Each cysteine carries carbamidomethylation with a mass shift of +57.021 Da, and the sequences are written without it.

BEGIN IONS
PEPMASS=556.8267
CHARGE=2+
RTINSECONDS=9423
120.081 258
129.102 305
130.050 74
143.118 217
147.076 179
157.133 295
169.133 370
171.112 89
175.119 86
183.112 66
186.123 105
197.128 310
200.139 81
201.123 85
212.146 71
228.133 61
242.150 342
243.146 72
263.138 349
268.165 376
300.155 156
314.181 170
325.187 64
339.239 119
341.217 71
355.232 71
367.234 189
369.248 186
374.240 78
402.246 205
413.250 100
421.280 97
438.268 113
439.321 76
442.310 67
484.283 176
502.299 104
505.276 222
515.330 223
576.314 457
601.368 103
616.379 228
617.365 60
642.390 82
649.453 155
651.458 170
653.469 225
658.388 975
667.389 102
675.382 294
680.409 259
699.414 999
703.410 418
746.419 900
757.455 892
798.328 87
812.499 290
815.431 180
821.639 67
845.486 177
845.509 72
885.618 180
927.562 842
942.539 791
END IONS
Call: GIPVAVAGGKPF
Assignment confidence: 99%
Modifications: none; Elemental formula: C53H85N13O13; Error: -0.1 ppm; Bond coverage: 7 of 11; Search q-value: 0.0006; Precursor neutral mass: 1111.639 Da; Termini: one end was not made by the enzyme; Residues the ladder does not order: G1-I2, G8-K10, P11-F12
Identified fragments:
m/z 120.081: immonium F
m/z 143.118: a2
m/z 171.112: b2
m/z 228.133: internal-VAG
m/z 242.150: internal-AVA
m/z 243.146: internal-GGK
m/z 263.138: y2
m/z 268.165: b3
m/z 314.181: internal-AGGK
m/z 339.239: a4
m/z 341.217: internal-VAVA
m/z 367.234: b4
m/z 438.268: b5
m/z 505.276: y5
m/z 576.314: y6
m/z 675.382: y7
m/z 746.419: y8
m/z 845.486: y9
m/z 942.539: y10

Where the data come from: Organism: Schaalia odontolytica. Conditions of this sample: material: cell wall; medium: brain heart infusion (BHI) broth; time: 24 h growth; extract: mutanolysin-released cell wall proteins. Proteins were cut into peptides with trypsin. Measurements were performed with Orbitrap Fusion as the instrument.